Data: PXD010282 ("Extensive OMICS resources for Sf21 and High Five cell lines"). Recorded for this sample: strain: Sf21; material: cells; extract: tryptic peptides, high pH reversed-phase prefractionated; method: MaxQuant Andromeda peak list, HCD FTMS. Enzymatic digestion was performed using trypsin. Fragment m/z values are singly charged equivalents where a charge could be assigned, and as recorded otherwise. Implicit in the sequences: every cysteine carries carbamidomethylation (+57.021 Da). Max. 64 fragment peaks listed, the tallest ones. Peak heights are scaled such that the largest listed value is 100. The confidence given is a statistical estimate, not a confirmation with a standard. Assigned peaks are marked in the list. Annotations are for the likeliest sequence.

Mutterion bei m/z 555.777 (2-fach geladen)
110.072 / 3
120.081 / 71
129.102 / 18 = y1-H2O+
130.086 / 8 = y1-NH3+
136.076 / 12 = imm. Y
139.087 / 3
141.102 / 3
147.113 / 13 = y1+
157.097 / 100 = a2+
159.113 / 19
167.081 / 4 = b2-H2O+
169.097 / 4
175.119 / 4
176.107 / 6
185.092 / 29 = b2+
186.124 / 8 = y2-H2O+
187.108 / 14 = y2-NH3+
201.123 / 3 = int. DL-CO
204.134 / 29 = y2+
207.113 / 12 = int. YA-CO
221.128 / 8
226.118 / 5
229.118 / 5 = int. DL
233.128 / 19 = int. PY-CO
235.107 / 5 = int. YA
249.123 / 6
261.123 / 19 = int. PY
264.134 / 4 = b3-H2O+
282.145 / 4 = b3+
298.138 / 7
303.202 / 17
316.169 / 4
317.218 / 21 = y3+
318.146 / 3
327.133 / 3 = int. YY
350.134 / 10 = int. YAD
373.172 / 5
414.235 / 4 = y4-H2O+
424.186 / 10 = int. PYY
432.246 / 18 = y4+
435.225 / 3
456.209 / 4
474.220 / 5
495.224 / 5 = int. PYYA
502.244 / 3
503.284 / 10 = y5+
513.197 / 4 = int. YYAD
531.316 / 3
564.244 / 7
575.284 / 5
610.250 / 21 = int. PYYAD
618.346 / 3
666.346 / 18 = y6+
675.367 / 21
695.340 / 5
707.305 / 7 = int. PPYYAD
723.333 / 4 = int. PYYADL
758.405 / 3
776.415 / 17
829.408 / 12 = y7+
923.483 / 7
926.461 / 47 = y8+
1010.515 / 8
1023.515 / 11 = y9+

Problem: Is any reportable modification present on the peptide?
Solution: Nope.

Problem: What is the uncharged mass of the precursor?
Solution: Neutral mass: 1109.539 Da; formula: (m/z − 1.00728) × 2.

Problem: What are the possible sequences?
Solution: SPPYYADLGK 99%

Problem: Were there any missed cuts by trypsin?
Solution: No.

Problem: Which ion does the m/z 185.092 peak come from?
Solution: The m/z 185.092 peak is b2+, meaning the first 2 residues (SP), charge 1+.

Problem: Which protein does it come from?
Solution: SFRICE_000369 (SFRICE_000369, A0A2H1WGN4, Spodoptera frugiperda), residues 46 to 55; the same sequence is also encoded elsewhere (other genes: 1).